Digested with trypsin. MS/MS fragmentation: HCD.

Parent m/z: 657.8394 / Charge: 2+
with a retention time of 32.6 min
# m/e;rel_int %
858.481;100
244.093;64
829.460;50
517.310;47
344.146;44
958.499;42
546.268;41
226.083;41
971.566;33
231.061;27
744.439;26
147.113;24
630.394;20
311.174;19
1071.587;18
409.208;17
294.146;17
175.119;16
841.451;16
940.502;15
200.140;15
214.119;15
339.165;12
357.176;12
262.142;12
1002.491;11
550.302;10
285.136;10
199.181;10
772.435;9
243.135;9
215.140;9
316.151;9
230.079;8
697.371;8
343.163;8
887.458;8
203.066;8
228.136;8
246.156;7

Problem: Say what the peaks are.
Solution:
* 147.113 = y1
* 262.142 = y2
* 409.208 = y3
* 546.268 = y4
* 772.435 = y6
* 829.460 = y7
* 958.499 = y8
* 1071.587 = y9
* 244.093 = b2
* 357.176 = b3
* 940.502 = y8-H2O
* 226.083 = b2-H2O
* 339.165 = b3-H2O
* 200.140 = internal NI-CO
* 215.140 = internal IE-CO
* 228.136 = internal NI
* 243.135 = internal IE
* 285.136 = internal HF

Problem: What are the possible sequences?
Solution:
1. ENIEGIIHFDK [0.99]

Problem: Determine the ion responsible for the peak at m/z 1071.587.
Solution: The peak at m/z 1071.587 comes from y9, that is, the last 9 residues (IEGIIHFDK), charge 1+.

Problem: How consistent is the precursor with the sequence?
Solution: The m/z should be 657.8381 in theory, so the error is +2.0 ppm.

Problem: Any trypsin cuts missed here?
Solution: No site was missed.